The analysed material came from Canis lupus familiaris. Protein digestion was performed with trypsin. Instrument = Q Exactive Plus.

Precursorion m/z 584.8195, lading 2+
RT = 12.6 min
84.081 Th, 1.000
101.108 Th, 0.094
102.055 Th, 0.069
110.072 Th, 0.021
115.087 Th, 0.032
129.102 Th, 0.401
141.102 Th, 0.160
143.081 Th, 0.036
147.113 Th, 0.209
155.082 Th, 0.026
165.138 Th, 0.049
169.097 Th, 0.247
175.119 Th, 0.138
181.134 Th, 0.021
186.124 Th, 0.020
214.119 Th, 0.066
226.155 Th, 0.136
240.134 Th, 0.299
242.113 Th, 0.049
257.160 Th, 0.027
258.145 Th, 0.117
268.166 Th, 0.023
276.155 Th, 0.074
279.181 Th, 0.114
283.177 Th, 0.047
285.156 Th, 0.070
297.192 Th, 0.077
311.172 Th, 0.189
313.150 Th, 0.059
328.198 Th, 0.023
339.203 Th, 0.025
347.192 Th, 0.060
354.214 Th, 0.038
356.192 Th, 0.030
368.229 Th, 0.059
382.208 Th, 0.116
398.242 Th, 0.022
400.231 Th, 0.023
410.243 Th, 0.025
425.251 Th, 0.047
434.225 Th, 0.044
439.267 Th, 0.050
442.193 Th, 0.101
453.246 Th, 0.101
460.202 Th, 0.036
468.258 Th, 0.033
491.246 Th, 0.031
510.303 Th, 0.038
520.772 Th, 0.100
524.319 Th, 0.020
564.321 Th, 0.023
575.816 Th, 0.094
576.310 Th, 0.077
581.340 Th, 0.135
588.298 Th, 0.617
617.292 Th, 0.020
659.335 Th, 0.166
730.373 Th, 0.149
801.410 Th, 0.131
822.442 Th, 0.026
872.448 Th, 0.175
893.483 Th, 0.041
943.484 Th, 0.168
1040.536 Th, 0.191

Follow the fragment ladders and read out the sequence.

Precursor m/z 584.8195 at 2+ works out to 1167.624 Da neutral mass.

y series | from C-terminus | start H2O + H+ (19.018):
y1 147.113: +128.095 = K
y2 276.155: +129.042 = E
y3 347.192: +71.037 = A
y4 434.225: +87.033 = S
y5 491.246: +57.021 = G
y6 588.298: +97.052 = P
y7 659.335: +71.037 = A
y8 730.373: +71.038 = A
y9 801.410: +71.037 = A
y10 872.448: +71.038 = A
y11 943.484: +71.036 = A
y12 1040.536: +97.052 = P
End of the y ladder to MH+: 128.10 = K

b series read N-terminus first; origin at a proton (1.007):
b2 226.155: +225.148 = a mass that would fit K + P
b3 297.192: +71.037 = A
b4 368.229: +71.037 = A
b5 439.267: +71.038 = A
b6 510.303: +71.036 = A
b7 581.340: +71.037 = A
b? 822.442: +241.102 = an unresolved gap
b? 893.483: +71.041 = A
Beyond the last b ion, up to the whole peptide (MH+, less water): 257.14 = a mass that would fit E + K, or R + T

The peptide assignment is KPAAAAAPGSAEK, for which the calculated mass is 1167.625 Da.

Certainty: secure
Peak assignments:
m/z 84.081: K-NH3 immonium
m/z 101.108: a1
m/z 102.055: E immonium
m/z 115.087: internal-AA-CO
m/z 129.102: y1-H2O
m/z 141.102: internal-PA-CO
m/z 143.081: internal-AA
m/z 147.113: y1
m/z 155.082: internal-PG
m/z 169.097: internal-PA
m/z 214.119: internal-AAA
m/z 226.155: b2
m/z 240.134: internal-PAA
m/z 242.113: internal-PGS
m/z 258.145: y2-H2O
m/z 276.155: y2
m/z 279.181: b3-H2O
m/z 285.156: internal-AAAA
m/z 297.192: b3
m/z 311.172: internal-PAAA
m/z 313.150: internal-APGS
m/z 347.192: y3
m/z 368.229: b4
m/z 382.208: internal-PAAAA
m/z 434.225: y4
m/z 439.267: b5
m/z 442.193: internal-PGSAE
m/z 453.246: internal-PAAAAA
m/z 491.246: y5
m/z 510.303: b6
m/z 520.772: y12^2
m/z 575.816: p-H2O^2
m/z 576.310: p-NH3^2
m/z 581.340: b7
m/z 588.298: y6
m/z 659.335: y7
m/z 730.373: y8
m/z 801.410: y9
m/z 822.442: b10
m/z 872.448: y10
m/z 893.483: b11
m/z 943.484: y11
m/z 1040.536: y12